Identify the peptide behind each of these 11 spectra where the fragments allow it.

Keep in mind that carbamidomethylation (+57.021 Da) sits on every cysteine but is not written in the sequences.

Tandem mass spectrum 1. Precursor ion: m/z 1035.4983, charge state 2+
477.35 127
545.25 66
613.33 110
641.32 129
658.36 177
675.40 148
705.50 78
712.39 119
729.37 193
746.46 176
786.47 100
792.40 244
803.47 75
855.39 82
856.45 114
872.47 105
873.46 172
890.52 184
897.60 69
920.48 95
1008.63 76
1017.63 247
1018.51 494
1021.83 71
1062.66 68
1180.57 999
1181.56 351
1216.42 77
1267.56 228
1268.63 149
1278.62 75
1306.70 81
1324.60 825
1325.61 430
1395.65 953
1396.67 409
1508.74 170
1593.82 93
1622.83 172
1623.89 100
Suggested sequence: YGNINIAGSPYQSEVTGSGR
Certainty: 99%
Precursor mass error: +0.3 ppm | Intensity explained: 81% | Cleavages seen: 10 of 19
Identified fragments:
477.35 127 y5
545.25 66 b5-NH3
613.33 110 ?
641.32 129 ?
658.36 177 b6-NH3
675.40 148 b6
705.50 78 y7
712.39 119 ?
729.37 193 b7-NH3
746.46 176 b7
786.47 100 b8-NH3
792.40 244 y8
803.47 75 b8
855.39 82 ?
856.45 114 ?
872.47 105 b9-H2O
873.46 172 b9-NH3
890.52 184 b9
897.60 69 ?
920.48 95 y9
1008.63 76 ?
1017.63 247 ?
1018.51 494 ?
1021.83 71 ?
1062.66 68 ?
1180.57 999 y11
1181.56 351 y11 isotope
1216.42 77 ?
1267.56 228 y12
1268.63 149 y12 isotope
1278.62 75 b12
1306.70 81 y13-H2O
1324.60 825 y13
1325.61 430 y13 isotope
1395.65 953 y14
1396.67 409 y14 isotope
1508.74 170 y15
1593.82 93 b15
1622.83 172 y16
1623.89 100 y16 isotope

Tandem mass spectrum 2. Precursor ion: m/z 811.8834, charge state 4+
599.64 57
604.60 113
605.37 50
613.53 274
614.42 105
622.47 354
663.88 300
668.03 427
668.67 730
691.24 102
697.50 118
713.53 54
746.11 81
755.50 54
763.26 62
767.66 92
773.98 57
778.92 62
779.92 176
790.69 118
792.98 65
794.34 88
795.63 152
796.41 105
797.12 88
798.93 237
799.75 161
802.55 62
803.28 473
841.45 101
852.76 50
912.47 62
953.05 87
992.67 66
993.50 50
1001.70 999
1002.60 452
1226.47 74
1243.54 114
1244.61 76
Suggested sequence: QIRDSPDDDNSPSNNVQTIHVAPTDNAAPR
Certainty: 90%
Precursor mass error: -2.9 ppm | Intensity explained: 39% | Cleavages seen: 8 of 29
Identified fragments:
599.64 57 ?
604.60 113 ?
605.37 50 ?
613.53 274 ?
614.42 105 ?
622.47 354 b11++
663.88 300 ?
668.03 427 y19+++
668.67 730 ?
691.24 102 ?
697.50 118 b6
713.53 54 ?
746.11 81 y14++
755.50 54 ?
763.26 62 ?
767.66 92 ?
773.98 57 ?
778.92 62 ?
779.92 176 ?
790.69 118 ?
792.98 65 ?
794.34 88 b7-H2O
795.63 152 y15++
796.41 105 ?
797.12 88 ?
798.93 237 ?
799.75 161 ?
802.55 62 ?
803.28 473 ?
841.45 101 y8
852.76 50 y16++
912.47 62 y9
953.05 87 y18++
992.67 66 ?
993.50 50 ?
1001.70 999 y19++
1002.60 452 ?
1226.47 74 b11-NH3
1243.54 114 b11
1244.61 76 ?

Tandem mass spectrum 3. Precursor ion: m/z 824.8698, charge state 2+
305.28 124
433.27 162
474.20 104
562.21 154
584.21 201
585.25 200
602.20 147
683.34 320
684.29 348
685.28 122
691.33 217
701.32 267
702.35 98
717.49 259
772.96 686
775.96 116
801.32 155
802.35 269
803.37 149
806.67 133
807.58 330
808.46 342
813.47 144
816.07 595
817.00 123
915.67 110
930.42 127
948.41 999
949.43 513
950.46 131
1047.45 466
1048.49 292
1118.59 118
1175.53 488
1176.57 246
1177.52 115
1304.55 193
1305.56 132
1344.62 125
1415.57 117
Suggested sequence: NTEEGAVEQEEGAASK
Certainty: 99%
Precursor mass error: +1.6 ppm | Intensity explained: 74% | Cleavages seen: 11 of 15
Identified fragments:
305.28 124 y3
433.27 162 y5
474.20 104 b4
562.21 154 y6
584.21 201 b6-H2O
585.25 200 ?
602.20 147 b6
683.34 320 b7-H2O
684.29 348 b7-NH3
685.28 122 b7-NH3 isotope
691.33 217 y7
701.32 267 b7
702.35 98 b7 isotope
717.49 259 y14++
772.96 686 ?
775.96 116 ?
801.32 155 y8-H2O
802.35 269 y8-NH3 or a8
803.37 149 ?
806.67 133 ?
807.58 330 ?
808.46 342 ?
813.47 144 ?
816.07 595 parent-H2O++
817.00 123 ?
915.67 110 ?
930.42 127 y9-H2O or a9
948.41 999 y9
949.43 513 y9 isotope
950.46 131 ?
1047.45 466 y10
1048.49 292 y10 isotope
1118.59 118 y11
1175.53 488 y12
1176.57 246 y12 isotope
1177.52 115 ?
1304.55 193 y13
1305.56 132 y13 isotope
1344.62 125 b13
1415.57 117 b14

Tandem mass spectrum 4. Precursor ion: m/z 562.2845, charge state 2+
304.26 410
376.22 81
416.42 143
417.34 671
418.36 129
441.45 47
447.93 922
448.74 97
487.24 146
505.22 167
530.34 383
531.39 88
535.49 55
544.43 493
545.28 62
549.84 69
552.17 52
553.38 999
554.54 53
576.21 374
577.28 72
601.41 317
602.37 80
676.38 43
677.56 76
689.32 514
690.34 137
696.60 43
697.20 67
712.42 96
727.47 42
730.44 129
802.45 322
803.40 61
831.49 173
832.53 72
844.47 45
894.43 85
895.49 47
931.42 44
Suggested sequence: EYTEALIER
Certainty: 99%
Precursor mass error: -1.1 ppm | Intensity explained: 68% | Cleavages seen: 6 of 8
Identified fragments:
304.26 410 y2
376.22 81 b3-H2O
416.42 143 y7++
417.34 671 y3
418.36 129 y3 isotope
441.45 47 ?
447.93 922 ?
448.74 97 ?
487.24 146 ?
505.22 167 b4-H2O
530.34 383 y4
531.39 88 y4 isotope
535.49 55 ?
544.43 493 ?
545.28 62 ?
549.84 69 ?
552.17 52 ?
553.38 999 parent-H2O++
554.54 53 ?
576.21 374 b5-H2O
577.28 72 ?
601.41 317 y5
602.37 80 y5 isotope
676.38 43 ?
677.56 76 ?
689.32 514 b6-H2O
690.34 137 b6-H2O isotope
696.60 43 ?
697.20 67 ?
712.42 96 y6-H2O
727.47 42 ?
730.44 129 y6
802.45 322 b7-H2O
803.40 61 b7-H2O isotope
831.49 173 y7
832.53 72 y7 isotope
844.47 45 ?
894.43 85 ?
895.49 47 ?
931.42 44 b8-H2O

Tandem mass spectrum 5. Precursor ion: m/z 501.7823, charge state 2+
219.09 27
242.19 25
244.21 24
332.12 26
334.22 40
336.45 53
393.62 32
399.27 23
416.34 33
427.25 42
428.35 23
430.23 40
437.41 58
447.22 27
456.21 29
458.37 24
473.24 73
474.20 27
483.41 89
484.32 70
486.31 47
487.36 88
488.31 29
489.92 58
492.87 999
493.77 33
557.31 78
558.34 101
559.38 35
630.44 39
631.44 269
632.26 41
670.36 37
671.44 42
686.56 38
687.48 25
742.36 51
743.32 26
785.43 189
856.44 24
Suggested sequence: ESDLAALRK
Certainty: 99%
Precursor mass error: -0.5 ppm | Intensity explained: 46% | Cleavages seen: 4 of 8
Identified fragments:
219.09 27 ?
242.19 25 ?
244.21 24 ?
332.12 26 b3
334.22 40 ?
336.45 53 ?
393.62 32 ?
399.27 23 y3-NH3
416.34 33 y3
427.25 42 b4-H2O
428.35 23 ?
430.23 40 ?
437.41 58 ?
447.22 27 ?
456.21 29 ?
458.37 24 ?
473.24 73 ?
474.20 27 ?
483.41 89 ?
484.32 70 ?
486.31 47 ?
487.36 88 y4
488.31 29 ?
489.92 58 ?
492.87 999 parent-H2O++
493.77 33 ?
557.31 78 ?
558.34 101 y5
559.38 35 y5 isotope
630.44 39 ?
631.44 269 ?
632.26 41 ?
670.36 37 ?
671.44 42 y6
686.56 38 ?
687.48 25 ?
742.36 51 ?
743.32 26 ?
785.43 189 ?
856.44 24 ?

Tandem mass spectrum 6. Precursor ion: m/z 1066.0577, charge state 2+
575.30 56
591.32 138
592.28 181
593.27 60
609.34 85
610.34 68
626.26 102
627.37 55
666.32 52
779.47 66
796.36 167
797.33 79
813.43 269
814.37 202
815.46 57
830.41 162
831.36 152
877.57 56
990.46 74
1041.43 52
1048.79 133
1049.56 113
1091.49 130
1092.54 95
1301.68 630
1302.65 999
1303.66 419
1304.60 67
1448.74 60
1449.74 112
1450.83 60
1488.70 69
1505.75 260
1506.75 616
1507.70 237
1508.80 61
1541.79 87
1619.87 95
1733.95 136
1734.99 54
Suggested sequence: ANNVNIGFPLTNTAITQSQK
Certainty: 90%
Precursor mass error: -2.9 ppm | Intensity explained: 33% | Cleavages seen: 6 of 19
Identified fragments:
575.30 56 ?
591.32 138 y5
592.28 181 ?
593.27 60 ?
609.34 85 b6-NH3
610.34 68 ?
626.26 102 b6
627.37 55 b6 isotope
666.32 52 b7-NH3
779.47 66 ?
796.36 167 ?
797.33 79 ?
813.43 269 b8-NH3
814.37 202 ?
815.46 57 ?
830.41 162 b8
831.36 152 ?
877.57 56 ?
990.46 74 y9
1041.43 52 ?
1048.79 133 ?
1049.56 113 ?
1091.49 130 y10
1092.54 95 y10 isotope
1301.68 630 y12
1302.65 999 ?
1303.66 419 ?
1304.60 67 ?
1448.74 60 y13
1449.74 112 ?
1450.83 60 ?
1488.70 69 y14-NH3
1505.75 260 y14
1506.75 616 ?
1507.70 237 ?
1508.80 61 ?
1541.79 87 ?
1619.87 95 ?
1733.95 136 ?
1734.99 54 ?

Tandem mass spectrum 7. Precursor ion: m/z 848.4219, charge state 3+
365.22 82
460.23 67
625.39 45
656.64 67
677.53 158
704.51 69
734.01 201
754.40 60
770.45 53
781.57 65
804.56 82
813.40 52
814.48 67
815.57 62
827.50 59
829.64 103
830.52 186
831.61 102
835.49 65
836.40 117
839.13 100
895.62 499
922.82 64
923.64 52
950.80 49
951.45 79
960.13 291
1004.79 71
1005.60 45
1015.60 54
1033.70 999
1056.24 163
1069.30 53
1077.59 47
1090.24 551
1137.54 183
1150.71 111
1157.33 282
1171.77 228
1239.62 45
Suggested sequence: NSYLFEPLILPCHVSDPEADVK
Certainty: 90%
Precursor mass error: +1.0 ppm | Intensity explained: 59% | Cleavages seen: 7 of 21
Identified fragments:
365.22 82 b3
460.23 67 b4-H2O
625.39 45 b5
656.64 67 ?
677.53 158 y12++
704.51 69 ?
734.01 201 y13++
754.40 60 b6
770.45 53 ?
781.57 65 ?
804.56 82 y21-H2O+++
813.40 52 ?
814.48 67 ?
815.57 62 ?
827.50 59 ?
829.64 103 ?
830.52 186 ?
831.61 102 ?
835.49 65 ?
836.40 117 ?
839.13 100 ?
895.62 499 y16++
922.82 64 ?
923.64 52 ?
950.80 49 ?
951.45 79 ?
960.13 291 y17++
1004.79 71 ?
1005.60 45 ?
1015.60 54 ?
1033.70 999 y18++
1056.24 163 ?
1069.30 53 ?
1077.59 47 b9
1090.24 551 y19++
1137.54 183 ?
1150.71 111 ?
1157.33 282 ?
1171.77 228 y20++
1239.62 45 y11-NH3

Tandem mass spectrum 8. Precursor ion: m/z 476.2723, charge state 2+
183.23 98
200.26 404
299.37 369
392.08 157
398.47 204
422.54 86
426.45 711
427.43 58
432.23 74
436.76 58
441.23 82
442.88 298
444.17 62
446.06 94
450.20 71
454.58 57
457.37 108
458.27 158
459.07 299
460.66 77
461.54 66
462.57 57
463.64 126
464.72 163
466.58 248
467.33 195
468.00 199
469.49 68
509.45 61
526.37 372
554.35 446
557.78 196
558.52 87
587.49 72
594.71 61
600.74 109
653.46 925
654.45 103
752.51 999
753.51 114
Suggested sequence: AQVVQPGPR
Certainty: 99%
Precursor mass error: +0.3 ppm | Intensity explained: 62% | Cleavages seen: 4 of 8
Identified fragments:
183.23 98 b2-NH3
200.26 404 b2
299.37 369 b3
392.08 157 ?
398.47 204 b4
422.54 86 ?
426.45 711 y4
427.43 58 y4 isotope
432.23 74 ?
436.76 58 ?
441.23 82 ?
442.88 298 ?
444.17 62 ?
446.06 94 ?
450.20 71 ?
454.58 57 ?
457.37 108 ?
458.27 158 ?
459.07 299 ?
460.66 77 ?
461.54 66 ?
462.57 57 ?
463.64 126 ?
464.72 163 ?
466.58 248 ?
467.33 195 parent-H2O++
468.00 199 ?
469.49 68 ?
509.45 61 b5-NH3
526.37 372 b5
554.35 446 y5
557.78 196 ?
558.52 87 ?
587.49 72 ?
594.71 61 ?
600.74 109 ?
653.46 925 y6
654.45 103 y6 isotope
752.51 999 y7
753.51 114 y7 isotope

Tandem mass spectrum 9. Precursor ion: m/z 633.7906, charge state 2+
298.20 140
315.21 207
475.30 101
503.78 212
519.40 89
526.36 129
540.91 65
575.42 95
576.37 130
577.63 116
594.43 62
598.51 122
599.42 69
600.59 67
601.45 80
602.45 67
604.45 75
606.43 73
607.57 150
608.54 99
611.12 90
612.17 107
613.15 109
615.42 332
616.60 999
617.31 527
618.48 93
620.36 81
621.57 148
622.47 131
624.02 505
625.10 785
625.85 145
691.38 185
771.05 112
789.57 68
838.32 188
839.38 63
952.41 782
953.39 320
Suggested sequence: WQNFSEEQAK
Certainty: 99%
Precursor mass error: -0.8 ppm | Intensity explained: 38% | Cleavages seen: 6 of 9
Identified fragments:
298.20 140 b2-NH3
315.21 207 b2
475.30 101 y4
503.78 212 ?
519.40 89 ?
526.36 129 ?
540.91 65 y9++
575.42 95 ?
576.37 130 b4
577.63 116 ?
594.43 62 ?
598.51 122 ?
599.42 69 ?
600.59 67 ?
601.45 80 ?
602.45 67 ?
604.45 75 y5
606.43 73 ?
607.57 150 ?
608.54 99 ?
611.12 90 ?
612.17 107 ?
613.15 109 ?
615.42 332 ?
616.60 999 ?
617.31 527 ?
618.48 93 ?
620.36 81 ?
621.57 148 ?
622.47 131 ?
624.02 505 ?
625.10 785 parent-H2O++
625.85 145 ?
691.38 185 y6
771.05 112 ?
789.57 68 ?
838.32 188 y7
839.38 63 y7 isotope
952.41 782 y8
953.39 320 y8 isotope

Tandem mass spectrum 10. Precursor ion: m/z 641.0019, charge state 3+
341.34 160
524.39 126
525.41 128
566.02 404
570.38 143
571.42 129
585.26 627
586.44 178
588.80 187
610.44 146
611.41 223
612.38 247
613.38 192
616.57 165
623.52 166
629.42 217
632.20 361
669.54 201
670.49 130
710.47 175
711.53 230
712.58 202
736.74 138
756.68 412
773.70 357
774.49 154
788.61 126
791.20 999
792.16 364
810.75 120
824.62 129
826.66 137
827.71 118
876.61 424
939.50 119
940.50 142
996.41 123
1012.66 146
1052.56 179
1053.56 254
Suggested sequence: GVLAPLTMDM[+15.9949]YQPILSR
Certainty: 55%
Could also be: GVLAPLTM[+15.9949]DMYQPILSR (35%)
The peaks do not settle the modification site.
Identified fragments under the best match:
341.34 160 b4
524.39 126 ?
525.41 128 ?
566.02 404 ?
570.38 143 ?
571.42 129 ?
585.26 627 y5
586.44 178 y5 isotope
588.80 187 ?
610.44 146 ?
611.41 223 ?
612.38 247 ?
613.38 192 ?
616.57 165 ?
623.52 166 ?
629.42 217 ?
632.20 361 ?
669.54 201 ?
670.49 130 ?
710.47 175 ?
711.53 230 ?
712.58 202 ?
736.74 138 ?
756.68 412 ?
773.70 357 b14++
774.49 154 ?
788.61 126 ?
791.20 999 y13++
792.16 364 ?
810.75 120 ?
824.62 129 ?
826.66 137 y14++
827.71 118 ?
876.61 424 y7
939.50 119 ?
940.50 142 ?
996.41 123 ?
1012.66 146 ?
1052.56 179 ?
1053.56 254 ?

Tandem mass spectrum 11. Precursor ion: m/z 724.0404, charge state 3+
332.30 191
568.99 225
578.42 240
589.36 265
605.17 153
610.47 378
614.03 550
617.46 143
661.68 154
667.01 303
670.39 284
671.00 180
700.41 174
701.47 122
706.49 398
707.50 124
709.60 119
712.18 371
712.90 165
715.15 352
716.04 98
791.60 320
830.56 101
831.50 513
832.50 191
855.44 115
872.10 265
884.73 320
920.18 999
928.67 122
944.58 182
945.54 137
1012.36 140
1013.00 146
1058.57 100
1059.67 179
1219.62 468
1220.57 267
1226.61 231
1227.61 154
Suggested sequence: QLAGGDSLINDAAIIEWANAK
Certainty: 90%
Precursor mass error: -3.3 ppm | Intensity explained: 54% | Cleavages seen: 8 of 20
Identified fragments:
332.30 191 y3
568.99 225 ?
578.42 240 b12++
589.36 265 y5
605.17 153 ?
610.47 378 ?
614.03 550 b13++
617.46 143 ?
661.68 154 b14-H2O++
667.01 303 ?
670.39 284 b14++
671.00 180 ?
700.41 174 y6-H2O
701.47 122 ?
706.49 398 ?
707.50 124 ?
709.60 119 ?
712.18 371 ?
712.90 165 ?
715.15 352 y13++
716.04 98 ?
791.60 320 b16++
830.56 101 ?
831.50 513 y7
832.50 191 y7 isotope
855.44 115 b9
872.10 265 ?
884.73 320 b17++
920.18 999 b18++
928.67 122 ?
944.58 182 y8
945.54 137 y8 isotope
1012.36 140 ?
1013.00 146 ?
1058.57 100 ?
1059.67 179 ?
1219.62 468 ?
1220.57 267 ?
1226.61 231 b13
1227.61 154 b13 isotope

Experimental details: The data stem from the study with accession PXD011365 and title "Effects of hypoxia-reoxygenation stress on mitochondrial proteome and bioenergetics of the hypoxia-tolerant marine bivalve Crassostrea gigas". Organism(s): Magallana gigas. The proteins were cleaved with trypsin. Fragment masses are of low resolution, good to about 0.5 m/z.